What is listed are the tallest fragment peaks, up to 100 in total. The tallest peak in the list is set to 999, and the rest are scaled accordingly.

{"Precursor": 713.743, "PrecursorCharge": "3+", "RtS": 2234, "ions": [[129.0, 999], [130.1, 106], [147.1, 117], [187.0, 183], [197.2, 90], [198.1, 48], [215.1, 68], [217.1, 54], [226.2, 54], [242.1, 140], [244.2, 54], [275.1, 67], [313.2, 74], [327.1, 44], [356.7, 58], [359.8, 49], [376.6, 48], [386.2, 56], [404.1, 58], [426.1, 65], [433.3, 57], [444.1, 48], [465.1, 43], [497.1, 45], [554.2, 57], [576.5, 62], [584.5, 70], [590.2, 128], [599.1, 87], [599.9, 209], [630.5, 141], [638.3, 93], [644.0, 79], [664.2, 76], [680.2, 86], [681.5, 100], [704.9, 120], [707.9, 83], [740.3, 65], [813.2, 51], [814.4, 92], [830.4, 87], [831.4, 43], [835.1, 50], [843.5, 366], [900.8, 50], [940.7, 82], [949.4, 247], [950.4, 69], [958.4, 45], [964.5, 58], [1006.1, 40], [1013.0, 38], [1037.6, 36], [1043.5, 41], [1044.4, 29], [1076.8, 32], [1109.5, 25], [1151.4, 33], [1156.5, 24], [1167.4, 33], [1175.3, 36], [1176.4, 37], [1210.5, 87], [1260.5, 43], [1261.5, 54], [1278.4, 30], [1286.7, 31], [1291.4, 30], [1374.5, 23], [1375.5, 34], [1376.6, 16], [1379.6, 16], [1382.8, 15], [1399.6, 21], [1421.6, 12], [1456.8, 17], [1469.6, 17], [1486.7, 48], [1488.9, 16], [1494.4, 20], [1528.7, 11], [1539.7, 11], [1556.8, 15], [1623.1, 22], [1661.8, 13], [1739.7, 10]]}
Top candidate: KIIQAVSLNENVQLNKAEK [firm, 99%]
Chemical formula: C93H163N27O30
Monoisotopic mass: 2138.2059 Da
Explained intensity: 36%
Backbone bonds with an ion: 10 of 18
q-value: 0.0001
Measured neutral mass: 2138.207 Da
Explained peaks: 147.1 = y1, 830.4 = y7, 1043.5 = y9, 1286.7 = y11, 644.0 = y11^2, 1399.6 = y12, 1486.7 = y13, 1006.1 = y18^2, 242.1 = b2, 554.2 = b5, 740.3 = b7, 1210.5 = b11, 129.0 = y1-H2O, 940.7 = y17-H2O^2, 949.4 = y17^2 or b9-H2O, 707.9 = precursor-H2O^3, 831.4 = y7 iso1, 1044.4 = y9 iso1

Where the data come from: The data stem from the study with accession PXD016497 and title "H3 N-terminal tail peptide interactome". In terms of species, the sample is from Xenopus laevis. Experimental condition: material: egg extract; extract: biotinylated H3.3 N-terminal tail peptide pull-down, streptavidin beads. Protease: trypsin. MS instrument: Orbitrap Fusion | fragmentation: HCD. Low-resolution MS/MS; allow 0.5 m/z on fragment masses.